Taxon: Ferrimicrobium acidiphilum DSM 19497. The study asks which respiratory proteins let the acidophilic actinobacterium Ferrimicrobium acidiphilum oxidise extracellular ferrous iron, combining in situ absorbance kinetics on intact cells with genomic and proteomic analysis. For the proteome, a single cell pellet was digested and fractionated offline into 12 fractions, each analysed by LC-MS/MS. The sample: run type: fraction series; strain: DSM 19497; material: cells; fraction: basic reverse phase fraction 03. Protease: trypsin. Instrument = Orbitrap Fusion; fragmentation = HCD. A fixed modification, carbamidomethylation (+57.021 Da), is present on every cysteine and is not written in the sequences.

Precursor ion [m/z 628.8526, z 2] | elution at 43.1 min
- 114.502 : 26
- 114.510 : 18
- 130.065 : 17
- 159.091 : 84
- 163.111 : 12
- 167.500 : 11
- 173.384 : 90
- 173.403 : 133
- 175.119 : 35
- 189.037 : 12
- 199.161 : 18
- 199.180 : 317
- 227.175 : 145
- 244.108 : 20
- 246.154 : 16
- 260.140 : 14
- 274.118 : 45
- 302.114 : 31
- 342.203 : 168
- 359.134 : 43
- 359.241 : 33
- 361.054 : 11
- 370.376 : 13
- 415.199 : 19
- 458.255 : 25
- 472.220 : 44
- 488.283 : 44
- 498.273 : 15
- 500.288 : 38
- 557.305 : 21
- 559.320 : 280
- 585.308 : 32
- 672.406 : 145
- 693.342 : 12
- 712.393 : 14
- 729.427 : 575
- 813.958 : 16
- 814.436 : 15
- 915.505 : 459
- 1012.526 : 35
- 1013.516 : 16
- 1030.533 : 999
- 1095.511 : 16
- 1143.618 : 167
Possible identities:
* ILDWGIAELAR 99%
Modifications: none | Calculated mass: 1255.6925 Da | Error: -1.5 ppm | Intensity explained: 89% | Bond coverage: 10 of 10 | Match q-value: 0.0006 | Protein match: Glutamyl-tRNA(Gln) amidotransferase subunit A (gatA1, A0A0D8FW34) | Location: 5-15 | Species: Ferrimicrobium acidiphilum | Neutral mass: 1255.691 Da | Order not shown by the fragments: none
What each peak is:
175.119: y(1)
246.154: y(2)
359.241: y(3)
488.283: y(4)
559.320: y(5)
672.406: y(6)
729.427: y(7)
915.505: y(8)
458.255: y(8)++
1030.533: y(9)
1143.618: y(10)
227.175: b(2)
342.203: b(3)
585.308: b(5)
712.393: y(7)-NH3
1012.526: y(9)-H2O
1013.516: y(9)-NH3
199.180: a(2)
557.305: a(5)
244.108: WG internal
274.118: DW-CO internal
302.114: DW internal
359.134: DWG internal
415.199: LDW internal
472.220: LDWG internal
159.091: Imm-W